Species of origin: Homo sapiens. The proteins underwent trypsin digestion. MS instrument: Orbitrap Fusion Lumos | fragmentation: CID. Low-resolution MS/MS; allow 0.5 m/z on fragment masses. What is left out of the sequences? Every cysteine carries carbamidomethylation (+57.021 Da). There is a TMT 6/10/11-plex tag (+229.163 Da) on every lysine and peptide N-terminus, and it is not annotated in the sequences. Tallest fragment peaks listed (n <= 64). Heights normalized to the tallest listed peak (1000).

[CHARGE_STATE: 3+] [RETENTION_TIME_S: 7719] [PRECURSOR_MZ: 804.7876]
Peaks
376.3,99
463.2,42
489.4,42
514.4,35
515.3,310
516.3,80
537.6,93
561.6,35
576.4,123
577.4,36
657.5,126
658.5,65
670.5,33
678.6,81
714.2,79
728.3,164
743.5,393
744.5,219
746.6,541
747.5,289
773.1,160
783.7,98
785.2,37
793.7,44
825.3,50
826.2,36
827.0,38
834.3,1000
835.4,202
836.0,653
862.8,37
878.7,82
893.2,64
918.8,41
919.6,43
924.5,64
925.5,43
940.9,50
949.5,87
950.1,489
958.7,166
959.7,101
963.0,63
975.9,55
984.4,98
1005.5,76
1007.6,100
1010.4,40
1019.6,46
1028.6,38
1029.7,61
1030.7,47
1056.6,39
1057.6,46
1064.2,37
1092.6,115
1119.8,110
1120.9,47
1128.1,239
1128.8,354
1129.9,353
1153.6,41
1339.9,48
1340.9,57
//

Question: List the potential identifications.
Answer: GLDIDSSRPNVAPDGLSLK
Estimated probability: 99%
Other contenders: none found

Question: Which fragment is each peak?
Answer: 376.3 y1 +K, 489.4 y2 +L, 576.4 y3 +S, 746.6 y5 +GL, 958.7 y7 +PD, 1029.7 y8 +A, 1128.8 y9 +V, 1339.9 y11 +PN, 670.5 y11(2+), 893.2 y15(2+), 949.5 y16(2+) +I, 515.3 b3 +GLD, 743.5 b5 +ID, 537.6 b8(2+) +SSR, 728.3 b12(2+), 834.3 b14(2+) +PD, 1056.6 b8-NH3, 516.3 b3 13C, 577.4 y3 13C, 744.5 b5 13C, 747.5 y5 13C, 959.7 y7 13C, 1030.7 y8 13C

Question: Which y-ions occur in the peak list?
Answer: y1, y2, y3, y5, y7, y8, y9, y11, y15 and y16.

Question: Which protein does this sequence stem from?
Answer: Centrosome and spindle pole-associated protein 1 (CSPP1, Q1MSJ5), residues 1137 to 1155.

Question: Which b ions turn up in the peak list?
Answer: b3, b5, b8, b12 and b14.